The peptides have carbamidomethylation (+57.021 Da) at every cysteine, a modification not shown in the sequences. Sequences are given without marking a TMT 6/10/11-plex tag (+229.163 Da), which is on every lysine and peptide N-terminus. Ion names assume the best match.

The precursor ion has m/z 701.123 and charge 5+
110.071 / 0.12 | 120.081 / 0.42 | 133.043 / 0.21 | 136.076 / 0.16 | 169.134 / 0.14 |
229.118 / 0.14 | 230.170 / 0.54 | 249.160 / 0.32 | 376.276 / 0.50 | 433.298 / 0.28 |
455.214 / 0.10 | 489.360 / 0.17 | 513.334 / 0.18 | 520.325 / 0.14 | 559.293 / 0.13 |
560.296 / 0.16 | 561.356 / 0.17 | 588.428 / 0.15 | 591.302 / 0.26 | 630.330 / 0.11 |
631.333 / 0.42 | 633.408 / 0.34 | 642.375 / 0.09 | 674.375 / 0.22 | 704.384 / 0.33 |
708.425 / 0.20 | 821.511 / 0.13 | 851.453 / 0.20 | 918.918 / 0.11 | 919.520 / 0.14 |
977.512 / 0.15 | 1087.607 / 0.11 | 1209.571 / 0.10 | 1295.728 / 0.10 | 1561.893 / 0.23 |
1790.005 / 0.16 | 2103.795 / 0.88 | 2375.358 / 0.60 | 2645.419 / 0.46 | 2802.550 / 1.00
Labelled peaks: 110.071 H immonium, 120.081 F immonium, 133.043 C(cam) immonium, 136.076 Y immonium, 230.170 intact tag, 376.276 y1, 513.334 y2, 591.302 b3, 642.375 y3, 704.384 b4, 851.453 b5
Best match: TMELFCQTDQTCICYLCMFQEHK
Estimated confidence: 0.90
Could also be: none close
Mods: only the fixed ones
Cleavages seen: 6 of 22
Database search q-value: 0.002
From protein: Tripartite motif-containing protein 29 (TRIM29, Q14134)
Taxon: Homo sapiens
Precursor neutral mass: 3500.579 Da

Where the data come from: The biological source of the sample is Homo sapiens. The sample: material: esophageal biopsy; multiplexed: Barrett's esophagus, paired adjacent normal and non-Barrett's control biopsies. Proteins were subjected to digestion with trypsin. MS used: Q Exactive HF-X. Note that fragments of known charge are reported as if singly charged.